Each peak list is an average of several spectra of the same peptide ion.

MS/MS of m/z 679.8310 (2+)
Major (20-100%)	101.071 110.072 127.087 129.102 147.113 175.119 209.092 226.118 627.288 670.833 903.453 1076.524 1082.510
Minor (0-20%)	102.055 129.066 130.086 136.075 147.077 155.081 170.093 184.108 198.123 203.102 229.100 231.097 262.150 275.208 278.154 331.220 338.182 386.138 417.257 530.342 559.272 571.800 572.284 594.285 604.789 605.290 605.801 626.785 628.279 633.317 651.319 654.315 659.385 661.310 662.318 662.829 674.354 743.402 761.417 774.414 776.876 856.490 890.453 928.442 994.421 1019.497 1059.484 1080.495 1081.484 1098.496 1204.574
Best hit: GPQGEEKEIESR
Assignment confidence: confident
Modified residues: none
Molecular formula: C55H91N17O23
Calculated mass: 1357.6474 Da
Matched intensity: 32%
Protein's organism: Escherichia coli
Fragment assignments:
mz,ion
101.071,imm(Q)
102.055,imm(E)
127.087,a2
155.081,b2
175.119,y1
262.150,y2
594.285,y10-17(2+)
633.317,y5
651.319,y11(2+)
670.833,precursor-18(2+)
743.402,y6-18
761.417,y6
890.453,y7
1019.497,y8
1059.484,y9-17
1076.524,y9
1080.495,b10-17
1081.484,b10-17 isotope
1204.574,y10

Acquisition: The sample was obtained from Escherichia coli. Fragmentation: HCD.